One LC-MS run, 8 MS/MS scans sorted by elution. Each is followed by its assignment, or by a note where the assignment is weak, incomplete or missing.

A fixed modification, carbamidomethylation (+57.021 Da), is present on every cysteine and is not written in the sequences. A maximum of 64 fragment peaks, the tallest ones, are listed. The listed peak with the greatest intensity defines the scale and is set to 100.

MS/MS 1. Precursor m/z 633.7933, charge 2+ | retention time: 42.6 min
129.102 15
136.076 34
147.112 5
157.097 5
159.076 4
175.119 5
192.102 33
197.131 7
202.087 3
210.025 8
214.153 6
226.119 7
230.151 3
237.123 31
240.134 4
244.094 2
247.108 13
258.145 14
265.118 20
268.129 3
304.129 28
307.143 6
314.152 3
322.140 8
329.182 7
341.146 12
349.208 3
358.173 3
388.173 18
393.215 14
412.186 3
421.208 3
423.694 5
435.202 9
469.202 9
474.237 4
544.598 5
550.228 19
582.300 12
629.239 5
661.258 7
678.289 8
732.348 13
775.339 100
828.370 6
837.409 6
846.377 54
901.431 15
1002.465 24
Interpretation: YTGVAPQDQCK (0.99)
Chemical formula: C53H83N15O19S; Precursor error: +0.8 ppm
What each peak is:
mz,ion
129.102,y1-H2O
136.076,imm(Y)
147.112,y1
157.097,GV internal
159.076,TG internal
226.119,PQ internal
237.123,a2
240.134,TGV-H2O internal
244.094,QD internal
247.108,b2-H2O
258.145,TGV internal
265.118,b2
304.129,b3-H2O
307.143,y2
322.140,b3
329.182,TGVA internal
341.146,PQD internal
388.173,y6²⁺
393.215,a4
421.208,b4
423.694,y7²⁺
435.202,y3
469.202,PQDQ internal
474.237,b5-H2O
550.228,y4
629.239,PQDQC internal
661.258,y5-NH3
678.289,y5
775.339,y6
828.370,y7-H2O
846.377,y7
1002.465,y9

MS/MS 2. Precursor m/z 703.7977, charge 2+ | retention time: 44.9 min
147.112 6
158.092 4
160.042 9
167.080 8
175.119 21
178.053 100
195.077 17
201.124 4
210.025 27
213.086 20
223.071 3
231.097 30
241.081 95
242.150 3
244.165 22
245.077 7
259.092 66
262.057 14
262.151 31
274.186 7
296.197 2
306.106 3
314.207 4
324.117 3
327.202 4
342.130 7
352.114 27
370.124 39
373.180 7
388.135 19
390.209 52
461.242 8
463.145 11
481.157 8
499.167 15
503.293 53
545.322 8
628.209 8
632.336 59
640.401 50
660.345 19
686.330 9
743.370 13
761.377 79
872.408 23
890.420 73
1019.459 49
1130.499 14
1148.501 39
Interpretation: EEEEEEEIQSR (0.99)
Chemical formula: C55H87N15O28; Precursor error: -2.6 ppm
What each peak is:
mz,ion
158.092,y1-NH3
175.119,y1
231.097,a2
241.081,b2-H2O
242.150,IQ internal
259.092,b2
262.151,y2
370.124,b3-H2O
373.180,y3-NH3
388.135,b3
390.209,y3
499.167,b4-H2O
503.293,y4
628.209,b5-H2O
632.336,y5
743.370,y6-H2O
761.377,y6
872.408,y7-H2O
890.420,y7
1019.459,y8
1130.499,y9-H2O
1148.501,y9

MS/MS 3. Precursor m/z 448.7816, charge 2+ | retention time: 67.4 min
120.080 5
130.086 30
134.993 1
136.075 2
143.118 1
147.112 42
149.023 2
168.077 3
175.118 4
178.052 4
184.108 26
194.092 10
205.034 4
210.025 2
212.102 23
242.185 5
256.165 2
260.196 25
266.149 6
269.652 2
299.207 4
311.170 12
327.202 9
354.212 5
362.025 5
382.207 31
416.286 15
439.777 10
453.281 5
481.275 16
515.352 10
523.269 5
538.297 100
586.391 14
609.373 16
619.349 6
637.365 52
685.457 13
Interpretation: [Gln->pyro-Glu]-QAKNIVLK (0.55)
What each peak is:
mz,ion
130.086,y1-NH3
147.112,y1
242.185,y2-H2O
260.196,y2
269.652,b5²⁺
311.170,b3
327.202,NIV internal
439.777,precursor-H2O²⁺
538.297,b5
586.391,y5
609.373,a6
619.349,b6-H2O
637.365,b6

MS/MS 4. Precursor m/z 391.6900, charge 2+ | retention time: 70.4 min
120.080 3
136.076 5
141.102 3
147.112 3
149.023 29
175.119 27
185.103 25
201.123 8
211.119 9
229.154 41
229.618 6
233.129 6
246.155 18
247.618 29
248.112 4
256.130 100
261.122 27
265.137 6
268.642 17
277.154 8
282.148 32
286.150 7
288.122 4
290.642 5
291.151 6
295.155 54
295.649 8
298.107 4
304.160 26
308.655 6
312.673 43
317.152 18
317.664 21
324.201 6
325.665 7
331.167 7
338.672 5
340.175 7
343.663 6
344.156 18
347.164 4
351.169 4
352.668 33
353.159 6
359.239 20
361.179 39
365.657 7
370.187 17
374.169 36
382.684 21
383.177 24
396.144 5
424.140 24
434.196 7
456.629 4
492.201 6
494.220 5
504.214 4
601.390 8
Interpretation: no reliable match

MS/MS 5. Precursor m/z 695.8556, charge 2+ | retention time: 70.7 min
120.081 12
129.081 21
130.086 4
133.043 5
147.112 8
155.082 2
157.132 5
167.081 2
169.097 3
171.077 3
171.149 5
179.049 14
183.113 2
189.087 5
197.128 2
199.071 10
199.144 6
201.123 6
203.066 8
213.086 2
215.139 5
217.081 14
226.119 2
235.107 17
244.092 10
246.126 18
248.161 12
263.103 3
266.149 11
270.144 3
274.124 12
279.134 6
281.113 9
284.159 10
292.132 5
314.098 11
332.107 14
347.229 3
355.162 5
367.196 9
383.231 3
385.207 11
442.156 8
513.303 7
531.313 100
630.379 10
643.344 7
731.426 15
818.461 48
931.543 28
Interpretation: GADSELSTVPSVTK (0.99)
Chemical formula: C58H99N15O24; Precursor error: -1.5 ppm
What each peak is:
mz,ion
130.086,y1-NH3
147.112,y1
171.077,ST-H2O internal
183.113,LS-H2O internal
189.087,ST internal
197.128,VP internal
199.071,SE-H2O internal
201.123,LS internal
203.066,DS internal
217.081,SE internal
244.092,b3
248.161,y2
266.149,VPS-H2O internal
284.159,VPS internal
314.098,DSE-H2O internal
332.107,DSE internal
347.229,y3
383.231,VPSV internal
385.207,STVP internal
442.156,b5-H2O
513.303,y5-H2O
531.313,y5
630.379,y6
731.426,y7
818.461,y8
931.543,y9

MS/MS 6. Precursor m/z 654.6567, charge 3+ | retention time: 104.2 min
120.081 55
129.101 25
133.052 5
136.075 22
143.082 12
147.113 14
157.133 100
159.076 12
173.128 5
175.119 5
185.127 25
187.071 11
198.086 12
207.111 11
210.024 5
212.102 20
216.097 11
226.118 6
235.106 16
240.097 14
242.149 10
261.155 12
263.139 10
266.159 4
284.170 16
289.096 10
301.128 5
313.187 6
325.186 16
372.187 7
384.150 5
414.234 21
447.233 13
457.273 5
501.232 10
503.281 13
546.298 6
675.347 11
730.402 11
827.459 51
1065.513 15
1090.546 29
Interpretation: AIGSASEGAQSSLQEVYHK (0.90)
Chemical formula: C83H132N24O31; Precursor error: -0.4 ppm
What each peak is:
mz,ion
129.101,y1-H2O
136.075,imm(Y)
147.113,y1
157.133,a2
185.127,b2
198.086,GSA-H2O internal
216.097,GSA internal
242.149,b3
266.159,y2-H2O
284.170,y2
447.233,y3
546.298,y4
675.347,y5
1090.546,y9

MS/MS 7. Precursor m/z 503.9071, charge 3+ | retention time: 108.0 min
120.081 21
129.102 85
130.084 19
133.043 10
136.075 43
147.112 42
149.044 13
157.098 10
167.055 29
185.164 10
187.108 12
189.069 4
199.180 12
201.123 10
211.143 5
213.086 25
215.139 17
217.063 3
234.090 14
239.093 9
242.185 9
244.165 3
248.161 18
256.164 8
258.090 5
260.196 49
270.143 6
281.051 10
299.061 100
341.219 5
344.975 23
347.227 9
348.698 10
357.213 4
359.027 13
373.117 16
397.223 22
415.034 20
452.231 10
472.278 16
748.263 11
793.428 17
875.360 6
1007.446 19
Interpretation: no confident match

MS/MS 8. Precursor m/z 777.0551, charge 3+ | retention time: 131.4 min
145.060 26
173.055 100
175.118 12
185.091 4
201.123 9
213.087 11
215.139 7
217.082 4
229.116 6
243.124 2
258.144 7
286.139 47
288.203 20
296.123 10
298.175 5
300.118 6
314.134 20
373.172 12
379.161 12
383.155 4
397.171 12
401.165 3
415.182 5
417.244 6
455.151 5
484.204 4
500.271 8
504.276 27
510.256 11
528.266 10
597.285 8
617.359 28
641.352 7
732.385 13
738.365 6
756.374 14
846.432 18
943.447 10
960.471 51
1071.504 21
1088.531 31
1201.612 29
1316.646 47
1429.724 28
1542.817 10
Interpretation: no peptide assigned

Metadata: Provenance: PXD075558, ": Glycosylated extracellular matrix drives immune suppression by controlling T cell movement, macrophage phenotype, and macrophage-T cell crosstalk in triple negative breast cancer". Species of origin: Homo sapiens. Cleaved with trypsin. Note that the instrument was Q Exactive.